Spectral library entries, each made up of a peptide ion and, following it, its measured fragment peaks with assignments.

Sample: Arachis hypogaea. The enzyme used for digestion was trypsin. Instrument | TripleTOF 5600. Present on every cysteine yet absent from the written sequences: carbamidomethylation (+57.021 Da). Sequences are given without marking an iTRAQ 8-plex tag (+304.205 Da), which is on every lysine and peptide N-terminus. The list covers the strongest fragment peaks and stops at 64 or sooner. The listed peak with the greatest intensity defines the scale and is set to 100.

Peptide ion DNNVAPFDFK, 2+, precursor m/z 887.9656
139.084 3
141.096 3
143.101 2
145.105 4
147.106 3
149.115 2
160.093 2
161.110 2
163.098 2
163.111 2
201.184 14
203.184 3
205.190 3
219.193 8
221.192 3
223.201 3
305.216 4 intact tag
323.220 2
360.152 3
420.237 11 b1
451.308 7
451.333 4
534.273 4 b2
598.390 12 y2
648.304 2
648.330 9 b3
648.359 4
649.316 3
662.419 2
713.420 3 y3
719.382 2
719.404 5 a4
739.355 3
747.373 5
747.397 8 b4
747.417 4
790.443 2 a5
800.422 3 b5-H2O
817.442 3
818.416 12
818.439 11 b5
818.471 4
819.405 2
878.982 2 p-H2O++
879.499 2
957.507 2
957.536 7 y5
958.570 3
1028.574 5 y6
1028.592 2
1120.588 2
1127.658 3 y7
1160.568 2 b8-NH3
1177.565 4 b8
1177.610 4
1355.730 4 y9
1453.760 2
1469.736 5
1470.775 4
1470.808 6
1472.797 3
1757.917 6
1774.962 100 p
1775.913 26
Confidence: very strong, 99%